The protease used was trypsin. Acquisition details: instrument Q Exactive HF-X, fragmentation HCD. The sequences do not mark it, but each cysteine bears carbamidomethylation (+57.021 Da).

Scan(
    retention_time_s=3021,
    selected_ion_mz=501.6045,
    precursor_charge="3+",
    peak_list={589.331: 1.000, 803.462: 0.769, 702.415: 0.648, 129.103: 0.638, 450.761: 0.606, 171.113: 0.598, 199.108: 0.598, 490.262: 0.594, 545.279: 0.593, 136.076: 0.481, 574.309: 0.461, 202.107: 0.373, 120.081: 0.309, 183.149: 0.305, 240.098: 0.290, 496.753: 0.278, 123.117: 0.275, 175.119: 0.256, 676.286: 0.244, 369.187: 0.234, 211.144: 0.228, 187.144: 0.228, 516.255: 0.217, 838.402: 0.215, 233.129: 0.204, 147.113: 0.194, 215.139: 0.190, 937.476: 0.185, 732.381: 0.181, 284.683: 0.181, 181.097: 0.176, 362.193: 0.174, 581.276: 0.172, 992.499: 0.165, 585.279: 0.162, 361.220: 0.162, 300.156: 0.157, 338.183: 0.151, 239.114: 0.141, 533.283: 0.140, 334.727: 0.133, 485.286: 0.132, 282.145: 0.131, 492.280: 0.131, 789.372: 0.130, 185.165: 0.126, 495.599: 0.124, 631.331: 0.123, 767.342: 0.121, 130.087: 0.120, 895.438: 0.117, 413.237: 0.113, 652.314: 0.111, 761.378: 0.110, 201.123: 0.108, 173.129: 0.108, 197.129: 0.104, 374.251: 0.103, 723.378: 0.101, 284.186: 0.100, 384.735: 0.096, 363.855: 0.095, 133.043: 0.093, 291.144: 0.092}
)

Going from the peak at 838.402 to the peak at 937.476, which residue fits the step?
Subtraction gives 99.074, which matches the residue mass of valine (V) (99.068).

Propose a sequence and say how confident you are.
QQVPLVN(+0.98)DRFSAK (prob. 99%)

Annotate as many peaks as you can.
F immonium at 120.081 | y1-H2O at 129.103 | y1-NH3 at 130.087 | y1 at 147.113 | y2-NH3 at 201.123 | b2-H2O at 239.114 | b2-NH3 at 240.098 | b3-H2O at 338.183 | y6^2 at 362.193 | p-H2O^3 at 495.599 | y10^2 at 574.309 | y6 at 723.378 | y7 at 838.402 | y8 at 937.476